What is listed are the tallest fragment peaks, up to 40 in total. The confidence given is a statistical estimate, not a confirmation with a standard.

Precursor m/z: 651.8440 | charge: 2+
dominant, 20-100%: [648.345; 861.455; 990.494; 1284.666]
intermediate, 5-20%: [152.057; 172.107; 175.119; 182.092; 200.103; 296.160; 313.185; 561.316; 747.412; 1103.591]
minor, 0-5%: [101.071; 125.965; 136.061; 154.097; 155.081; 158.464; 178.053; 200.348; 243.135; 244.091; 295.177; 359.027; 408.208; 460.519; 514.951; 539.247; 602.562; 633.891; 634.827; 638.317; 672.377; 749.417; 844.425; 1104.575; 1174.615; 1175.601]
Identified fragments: y5 = 648.345; y7 = 861.455; y8 = 990.494; y9 = 1103.591; b2-H2O = 182.092; b2 = 200.103; y6 = 747.412; b3 = 313.185; b3-NH3 = 296.160; y1 = 175.119; y4 = 561.316; a2 = 172.107; internal-EN = 244.091; b3-H2O = 295.177; internal-LE = 243.135; b6-NH3 = 638.317; y10 = 1174.615; y7-NH3 = 844.425; b5-NH3 = 539.247; a1 = 101.071
Suggested sequence: QALENVSTWVR - 99%
Mods: none; Chemical formula: C57H91N17O18; Precursor mass error: +0.5 ppm; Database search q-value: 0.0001; Species: Escherichia coli; Neutral mass: 1301.673 Da

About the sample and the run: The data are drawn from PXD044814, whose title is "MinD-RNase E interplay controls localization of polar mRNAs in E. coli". The analysed material came from Escherichia coli. The sample: strain: chi1488 (minicell-producing); material: minicells (cell poles); extract: anti-GFP pull-down of MS2-GFP-bound RNA, on-bead tryptic digest. Digested with trypsin. Instrument used: Q Exactive Plus. Multiply charged fragments may be listed at their singly charged m/z, since the data were charge-deconvoluted.